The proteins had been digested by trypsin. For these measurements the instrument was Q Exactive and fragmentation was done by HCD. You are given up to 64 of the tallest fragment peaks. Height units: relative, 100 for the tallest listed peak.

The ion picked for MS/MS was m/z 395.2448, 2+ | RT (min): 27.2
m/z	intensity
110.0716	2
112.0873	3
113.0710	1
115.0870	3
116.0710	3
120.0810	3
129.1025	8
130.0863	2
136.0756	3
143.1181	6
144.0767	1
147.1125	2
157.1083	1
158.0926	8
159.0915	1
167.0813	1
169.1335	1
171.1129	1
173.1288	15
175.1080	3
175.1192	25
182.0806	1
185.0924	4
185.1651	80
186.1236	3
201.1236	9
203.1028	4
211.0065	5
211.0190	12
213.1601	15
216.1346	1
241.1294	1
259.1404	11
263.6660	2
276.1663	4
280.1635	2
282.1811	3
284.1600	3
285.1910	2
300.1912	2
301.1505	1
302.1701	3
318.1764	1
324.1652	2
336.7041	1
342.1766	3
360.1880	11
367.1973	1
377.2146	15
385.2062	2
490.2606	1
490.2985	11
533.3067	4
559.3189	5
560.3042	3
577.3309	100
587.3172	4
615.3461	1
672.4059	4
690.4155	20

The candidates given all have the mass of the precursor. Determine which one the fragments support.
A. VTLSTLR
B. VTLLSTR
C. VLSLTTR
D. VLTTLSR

Candidate C: VLSLTTR.

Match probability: 0.99
Interpreted peaks: 112.09 is R-NH3 immonium, 157.11 is y1-H2O, 158.09 is y1-NH3, 173.13 is LS-CO internal, 175.11 is TT-CO internal, 175.12 is y1, 185.09 is TT-H2O internal, 185.17 is a2, 201.12 is LS internal, 203.10 is TT internal, 213.16 is b2, 259.14 is y2-NH3, 276.17 is y2, 280.16 is y5-H2O^2, 282.18 is b3-H2O, 284.16 is SLT-H2O internal, 300.19 is b3, 302.17 is SLT internal, 336.70 is y6-H2O^2, 360.19 is y3-NH3, 377.21 is y3, 490.30 is y4, 559.32 is y5-H2O, 560.30 is y5-NH3, 577.33 is y5, 672.41 is y6-H2O, 690.42 is y6